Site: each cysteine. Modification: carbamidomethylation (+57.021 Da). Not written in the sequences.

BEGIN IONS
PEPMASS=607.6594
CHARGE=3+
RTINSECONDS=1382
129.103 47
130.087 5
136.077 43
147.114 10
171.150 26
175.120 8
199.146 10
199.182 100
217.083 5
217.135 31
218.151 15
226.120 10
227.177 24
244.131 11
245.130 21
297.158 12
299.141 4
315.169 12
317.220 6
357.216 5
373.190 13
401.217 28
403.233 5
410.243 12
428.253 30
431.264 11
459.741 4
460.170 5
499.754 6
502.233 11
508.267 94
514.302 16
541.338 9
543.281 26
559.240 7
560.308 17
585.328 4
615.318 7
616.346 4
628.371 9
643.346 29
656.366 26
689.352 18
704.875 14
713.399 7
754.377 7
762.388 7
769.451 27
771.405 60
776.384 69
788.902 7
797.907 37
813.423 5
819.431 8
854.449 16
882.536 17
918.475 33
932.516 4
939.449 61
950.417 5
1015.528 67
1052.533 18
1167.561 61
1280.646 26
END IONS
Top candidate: IIADKIDIYSEENVAK
Reliability: 99%
Molecular formula: C81H133N19O28
Calculated monoisotopic mass: 1819.9567 Da
Share of listed intensity explained: 57%
Backbone bonds with an ion: 15 of 15
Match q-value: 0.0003
Source protein: Putative hydroxylamine oxidoreductase hao (hao_2, A0A2C9CG41)
Organism: Kuenenia stuttgartiensis
Observed mass: 1819.956 Da
Ions assigned:
- y_1-H2O, 129.103
- y_1-NH3, 130.087
- Y immonium, 136.077
- y_1, 147.114
- a_2, 199.182
- internal-SE, 217.083
- y_2, 218.151
- b_2, 227.177
- internal-DK, 244.131
- internal-ADK, 315.169
- y_3, 317.220
- internal-DKI, 357.216
- internal-IADK, 428.253
- y_4, 431.264
- internal-SEEN, 460.170
- b_9-H2O^2, 514.302
- b_5, 541.338
- y_5-NH3, 543.281
- y_5, 560.308
- y_6, 689.352
- y_12^2, 704.875
- y_13^2, 762.388
- b_7, 769.451
- y_7, 776.384
- y_14-H2O^2, 788.902
- y_14^2, 797.907
- y_15^2, 854.449
- b_8, 882.536
- y_8, 939.449
- y_9, 1052.533
- y_10, 1167.561
- y_11, 1280.646

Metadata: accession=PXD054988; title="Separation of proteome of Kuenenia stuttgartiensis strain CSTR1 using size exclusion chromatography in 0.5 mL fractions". The sample analysed here came from Candidatus Kuenenia stuttgartensis. The sample: run type: fraction series; strain: CSTR1; material: cell extract; extract: size exclusion fraction F3 (0.5 mL); fraction: F3. Proteins were subjected to digestion with trypsin. Mass spectrometer Orbitrap Fusion, fragmentation HCD.